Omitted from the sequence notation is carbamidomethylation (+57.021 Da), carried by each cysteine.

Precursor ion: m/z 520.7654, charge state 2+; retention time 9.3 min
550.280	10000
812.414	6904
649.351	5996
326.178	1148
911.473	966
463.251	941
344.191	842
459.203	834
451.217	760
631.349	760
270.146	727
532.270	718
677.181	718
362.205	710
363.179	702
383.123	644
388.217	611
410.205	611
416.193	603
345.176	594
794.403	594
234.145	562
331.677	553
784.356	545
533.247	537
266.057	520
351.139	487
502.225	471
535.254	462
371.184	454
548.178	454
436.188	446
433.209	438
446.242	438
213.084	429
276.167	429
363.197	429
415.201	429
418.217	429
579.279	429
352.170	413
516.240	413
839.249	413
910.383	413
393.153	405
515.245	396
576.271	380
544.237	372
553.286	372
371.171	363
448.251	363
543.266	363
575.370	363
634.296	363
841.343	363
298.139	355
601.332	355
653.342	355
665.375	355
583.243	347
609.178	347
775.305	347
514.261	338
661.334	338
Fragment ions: 234.145 y2, 362.205 y3, 463.251 y4, 550.280 y5, 649.351 y6, 812.414 y7, 911.473 y8, 344.191 y3-H2O, 345.176 y3-NH3, 532.270 y5-H2O, 533.247 y5-NH3, 631.349 y6-H2O, 794.403 y7-H2O, 451.217 int. YVST
Interpretation: EVYVSTQSK
Probability: 0.99
Mods: none
Precursor mass error: -2.2 ppm
Intensity explained: 57%
Backbone bonds with an ion: 7 of 8
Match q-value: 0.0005
Measured neutral mass: 1039.516 Da
Order not shown by the fragments: S8-K9

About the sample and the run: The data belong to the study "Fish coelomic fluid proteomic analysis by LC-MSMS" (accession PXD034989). Proteolytic enzyme: trypsin. Acquisition was done on timsTOF Pro.